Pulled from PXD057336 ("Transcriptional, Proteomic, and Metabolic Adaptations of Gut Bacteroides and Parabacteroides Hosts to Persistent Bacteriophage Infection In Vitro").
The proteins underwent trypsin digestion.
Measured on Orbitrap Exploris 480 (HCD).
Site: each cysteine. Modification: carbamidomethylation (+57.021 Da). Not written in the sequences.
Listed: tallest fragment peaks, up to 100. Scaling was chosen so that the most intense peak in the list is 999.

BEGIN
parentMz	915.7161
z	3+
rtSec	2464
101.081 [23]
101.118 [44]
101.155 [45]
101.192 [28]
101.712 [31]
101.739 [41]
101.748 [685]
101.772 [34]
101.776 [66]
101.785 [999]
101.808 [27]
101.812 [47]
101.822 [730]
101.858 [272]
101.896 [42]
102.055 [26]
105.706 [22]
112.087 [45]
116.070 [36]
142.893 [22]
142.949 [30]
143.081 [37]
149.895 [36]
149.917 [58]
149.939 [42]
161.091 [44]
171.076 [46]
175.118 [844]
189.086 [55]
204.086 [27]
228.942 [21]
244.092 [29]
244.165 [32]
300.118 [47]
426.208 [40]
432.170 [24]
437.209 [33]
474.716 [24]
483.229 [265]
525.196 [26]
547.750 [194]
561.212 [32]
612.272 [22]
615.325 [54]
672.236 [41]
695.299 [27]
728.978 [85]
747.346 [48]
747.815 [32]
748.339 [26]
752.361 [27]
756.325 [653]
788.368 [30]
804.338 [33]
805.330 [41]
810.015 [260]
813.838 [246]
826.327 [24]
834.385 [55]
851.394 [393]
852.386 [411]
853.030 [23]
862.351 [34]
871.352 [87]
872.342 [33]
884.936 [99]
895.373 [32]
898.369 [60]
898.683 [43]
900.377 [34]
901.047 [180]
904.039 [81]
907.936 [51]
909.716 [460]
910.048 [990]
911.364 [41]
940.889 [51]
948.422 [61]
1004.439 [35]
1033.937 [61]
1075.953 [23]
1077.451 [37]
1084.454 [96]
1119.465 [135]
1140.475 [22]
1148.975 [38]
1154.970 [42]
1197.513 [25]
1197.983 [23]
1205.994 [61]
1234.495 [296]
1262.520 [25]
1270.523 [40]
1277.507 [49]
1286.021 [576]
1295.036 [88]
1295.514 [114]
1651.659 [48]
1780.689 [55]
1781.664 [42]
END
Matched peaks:
y1 +R	175.118
y3 +FD	437.209
y7++	426.208
y8++ +N	483.229
y9++ +E	547.750
y10++ +E	612.272
y13++ +SSN	756.325
y14++ +D	813.838
y15++ +D	871.352
b2 +ST	189.086
b4 +EN	432.170
b5 +E	561.212
b8 +TWR	1004.439
b9 +D	1119.465
b10 +D	1234.495
b14++	826.327
b15 +E	1780.689
b20++	1154.970
b22++ +FD	1286.021
y6-NH3	747.346
y7-NH3	834.385
y8-NH3	948.422
y8-NH3++	474.716
y13-NH3++	747.815
y14-NH3++	805.330
y15-H2O++	862.351
y16-NH3++	940.889
y17-NH3++	1033.937
y18-NH3++	1084.454
y19-NH3++	1148.975
y20-NH3++	1205.994
y21-NH3++	1270.523
b2-H2O	171.076
b3-H2O	300.118
b22-NH3++	1277.507
a2	161.091
precursor-H2O+++	909.716
int. EN	244.092
E immonium	102.055
R-NH3 immonium	112.087
precursor-H2O+++ iso1	910.048
Likeliest peptide: STENETWRDDSSNEENSGNRFDR (confidence 0.99)
Modified residues: none
Molecular formula: C108H161N37O48
Explained intensity: 50%
Observed mass: 2744.126 Da